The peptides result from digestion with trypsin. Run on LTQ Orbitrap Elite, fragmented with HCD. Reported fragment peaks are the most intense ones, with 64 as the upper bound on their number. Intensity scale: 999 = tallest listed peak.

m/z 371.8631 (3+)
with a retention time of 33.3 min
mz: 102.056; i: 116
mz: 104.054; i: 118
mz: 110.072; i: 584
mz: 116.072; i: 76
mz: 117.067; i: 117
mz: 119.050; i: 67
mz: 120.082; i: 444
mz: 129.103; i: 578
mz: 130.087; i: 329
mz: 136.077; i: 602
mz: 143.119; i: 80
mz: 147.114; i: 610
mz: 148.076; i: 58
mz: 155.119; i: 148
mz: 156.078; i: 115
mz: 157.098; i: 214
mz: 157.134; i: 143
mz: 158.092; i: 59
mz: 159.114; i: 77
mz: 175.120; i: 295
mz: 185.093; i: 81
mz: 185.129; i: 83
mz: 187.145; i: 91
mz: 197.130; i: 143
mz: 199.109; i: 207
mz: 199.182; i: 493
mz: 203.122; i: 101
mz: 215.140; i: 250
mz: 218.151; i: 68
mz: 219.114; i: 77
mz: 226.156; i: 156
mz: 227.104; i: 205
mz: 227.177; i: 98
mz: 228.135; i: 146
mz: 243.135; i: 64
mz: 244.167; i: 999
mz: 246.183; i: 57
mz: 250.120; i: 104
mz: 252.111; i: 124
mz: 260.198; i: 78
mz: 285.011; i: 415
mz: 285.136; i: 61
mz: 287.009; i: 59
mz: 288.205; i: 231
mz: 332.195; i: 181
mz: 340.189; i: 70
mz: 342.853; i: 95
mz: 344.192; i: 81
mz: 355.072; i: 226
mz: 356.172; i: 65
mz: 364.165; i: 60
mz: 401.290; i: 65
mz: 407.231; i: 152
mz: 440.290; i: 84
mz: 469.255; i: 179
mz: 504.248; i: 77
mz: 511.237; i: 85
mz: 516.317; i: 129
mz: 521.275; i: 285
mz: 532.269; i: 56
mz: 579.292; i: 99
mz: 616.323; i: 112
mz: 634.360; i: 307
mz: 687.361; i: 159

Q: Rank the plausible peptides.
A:
  SPELAFHNAK | 99%

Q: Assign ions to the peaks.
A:
102.06	immonium E
110.07	immonium H
120.08	immonium F
129.10	y1-H2O
130.09	y1-NH3
147.11	y1
157.10	a2
185.09	b2
218.15	y2
332.20	y3
340.19	internal PEL
342.85	y9+++
356.17	internal AFH
469.26	y4
616.32	y5
687.36	y6